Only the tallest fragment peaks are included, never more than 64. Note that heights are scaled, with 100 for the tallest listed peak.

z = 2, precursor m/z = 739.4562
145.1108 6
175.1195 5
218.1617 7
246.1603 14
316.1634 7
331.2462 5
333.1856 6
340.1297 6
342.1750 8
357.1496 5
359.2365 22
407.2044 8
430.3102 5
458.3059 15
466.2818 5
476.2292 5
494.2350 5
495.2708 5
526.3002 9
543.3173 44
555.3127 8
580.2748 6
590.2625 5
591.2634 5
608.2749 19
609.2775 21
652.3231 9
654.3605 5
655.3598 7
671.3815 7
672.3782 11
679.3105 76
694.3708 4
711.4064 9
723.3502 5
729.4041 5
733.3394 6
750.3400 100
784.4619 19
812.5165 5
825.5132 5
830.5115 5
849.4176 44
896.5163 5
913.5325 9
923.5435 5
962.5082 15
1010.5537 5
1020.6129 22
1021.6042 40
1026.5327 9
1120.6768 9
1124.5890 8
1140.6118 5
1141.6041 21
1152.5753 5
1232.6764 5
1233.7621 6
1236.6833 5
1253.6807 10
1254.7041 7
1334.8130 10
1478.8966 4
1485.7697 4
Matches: {"(itraq4)-TIVPVLGVPVPSR": "high, 90%"}
Modifications: an iTRAQ 4-plex tag on the N-terminus
Elemental formula: C66[13C]3H120N17[15N]O17
Monoisotopic mass: 1476.9150 Da
Mass error: -11.6 ppm
Cleavages seen: 7 of 12
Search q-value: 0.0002
Neutral mass: 1476.898 Da
Peak assignments: 175.1195 -> y1, 555.3127 -> y5, 711.4064 -> y7, 923.5435 -> y9, 1020.6129 -> y10, 246.1603 -> b1, 359.2365 -> b2, 458.3059 -> b3, 342.1750 -> y3-NH3, 694.3708 -> y7-NH3, 218.1617 -> a1, 331.2462 -> a2, 430.3102 -> a3
Probable second peptide in the scan: (itraq4)-FDSNAAVLLNNQLQPIGTR (3+, m/z 739.06): 333.1856 -> y3, 407.2044 -> b2, 494.2350 -> b3, 543.3173 -> y5, 608.2749 -> b4, 671.3815 -> y6, 679.3105 -> b5, 784.4619 -> y7, 849.4176 -> b7, 1253.6807 -> y11

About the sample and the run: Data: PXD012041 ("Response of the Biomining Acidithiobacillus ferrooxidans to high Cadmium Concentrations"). The sample was taken from Acidithiobacillus ferrooxidans ATCC 53993. Sample details: strain: ATCC 53993; material: cells; itraq mix: control (114), adapted to 100 mM CdSO4 (115), 60 min shock in 75 mM CdSO4 (116). Protein cleavage by trypsin. The mass spectrometer used for acquisition was TripleTOF 5600.